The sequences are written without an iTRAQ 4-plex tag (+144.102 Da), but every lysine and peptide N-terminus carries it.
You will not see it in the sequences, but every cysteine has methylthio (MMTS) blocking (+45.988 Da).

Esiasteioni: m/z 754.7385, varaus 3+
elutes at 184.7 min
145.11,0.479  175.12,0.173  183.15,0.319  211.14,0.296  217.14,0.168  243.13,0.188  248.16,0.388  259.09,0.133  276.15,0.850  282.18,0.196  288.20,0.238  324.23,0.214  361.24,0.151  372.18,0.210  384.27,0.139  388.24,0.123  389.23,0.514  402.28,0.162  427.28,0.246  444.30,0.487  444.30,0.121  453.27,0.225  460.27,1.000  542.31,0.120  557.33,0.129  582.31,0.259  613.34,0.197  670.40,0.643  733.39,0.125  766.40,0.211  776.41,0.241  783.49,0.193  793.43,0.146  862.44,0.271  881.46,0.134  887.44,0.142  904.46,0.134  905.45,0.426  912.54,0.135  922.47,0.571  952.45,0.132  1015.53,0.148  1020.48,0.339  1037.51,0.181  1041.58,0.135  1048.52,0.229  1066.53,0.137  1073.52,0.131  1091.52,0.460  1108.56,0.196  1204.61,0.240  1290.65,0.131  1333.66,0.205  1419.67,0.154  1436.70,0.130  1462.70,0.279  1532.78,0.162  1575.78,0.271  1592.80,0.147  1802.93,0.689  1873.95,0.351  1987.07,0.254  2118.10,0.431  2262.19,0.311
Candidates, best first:
- MIAPILEEIADEYADRLR (0.99)
PTMs: only the fixed ones
Calculated monoisotopic mass: 2261.1848 Da
Error: +3.9 ppm
Bond coverage: 15 of 17
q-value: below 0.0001
Source protein: Thioredoxin (DN052_04375, A0A1S6GPA7)
Residues: 38-55
Organism: Acidithiobacillus ferrooxidans
Precursor neutral mass: 2261.194 Da
Order taken from the database: Y13-D15
Ions assigned:
whole tag: 145.11
y1: 175.12
internal-LE: 243.13
a1: 248.16
internal-EE: 259.09
b1: 276.15
internal-IAP: 282.18
y2: 288.20
internal-PIL: 324.23
a2: 361.24
internal-LEE: 372.18
b2: 389.23
y3-NH3: 427.28
y3: 444.30
internal-PILE: 453.27
b3: 460.27
y4-NH3: 542.31
b4: 557.33
internal-PILEE: 582.31
y5-NH3: 613.34
b5: 670.40
y6-NH3: 776.41
b6: 783.49
y6: 793.43
y7-H2O: 904.46
y7-NH3: 905.45
b7: 912.54
y7: 922.47
y8-NH3: 1020.48
y8: 1037.51
b8: 1041.58
y9-NH3: 1091.52
y9: 1108.56
y10-NH3: 1204.61
y11-NH3: 1333.66
y12-NH3: 1462.70
y13-NH3: 1575.78
y13: 1592.80
y15: 1802.93
y16: 1873.95
y17: 1987.07
prec: 2262.19

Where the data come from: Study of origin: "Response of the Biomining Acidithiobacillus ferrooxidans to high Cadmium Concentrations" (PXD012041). The sample material stems from Acidithiobacillus ferrooxidans ATCC 53993. The study asks how the biomining acidophile Acidithiobacillus ferrooxidans ATCC 53993 copes with high cadmium concentrations. Cells grown without cadmium, cells adapted to 100 mM CdSO4 and cells given a 60 min shock in 75 mM CdSO4 were compared by iTRAQ 4-plex quantitative proteomics. The three labelled samples were pooled into one mix, which was injected three times as technical replicates. Recorded for this sample: strain: ATCC 53993; material: cells; itraq mix: control (114), adapted to 100 mM CdSO4 (115), 60 min shock in 75 mM CdSO4 (116). The proteins had been digested by trypsin. Instrument = TripleTOF 5600.